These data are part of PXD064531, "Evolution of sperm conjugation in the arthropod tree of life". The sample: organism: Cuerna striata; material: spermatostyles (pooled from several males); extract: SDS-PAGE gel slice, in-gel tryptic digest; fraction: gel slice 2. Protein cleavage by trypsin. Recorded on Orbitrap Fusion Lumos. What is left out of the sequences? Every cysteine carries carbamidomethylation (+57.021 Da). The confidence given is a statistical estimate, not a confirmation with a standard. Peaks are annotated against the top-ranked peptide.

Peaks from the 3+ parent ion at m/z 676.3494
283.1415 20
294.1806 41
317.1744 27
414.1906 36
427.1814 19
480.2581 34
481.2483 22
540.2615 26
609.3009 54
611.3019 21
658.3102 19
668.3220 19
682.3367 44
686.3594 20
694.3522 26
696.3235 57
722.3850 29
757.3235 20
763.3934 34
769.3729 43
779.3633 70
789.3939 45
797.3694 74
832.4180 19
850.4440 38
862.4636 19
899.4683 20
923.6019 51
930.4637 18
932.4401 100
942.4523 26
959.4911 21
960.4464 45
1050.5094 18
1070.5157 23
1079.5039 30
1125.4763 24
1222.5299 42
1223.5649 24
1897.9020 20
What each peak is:
y2 294.1806
y3 480.2581
y4 609.3009
y5 722.3850
y6 850.4440
y9^2 611.3019
Putative peptide: INLNHTLNEQQIEWFK (confidence 0.90)
Mods: none; Chemical formula: C92H139N25O27; Mass error: -0.4 ppm; Matched intensity: 16%; Cleavages seen: 6 of 15; Residues the ladder does not order: I1-L7, N8-Q10, F15-K16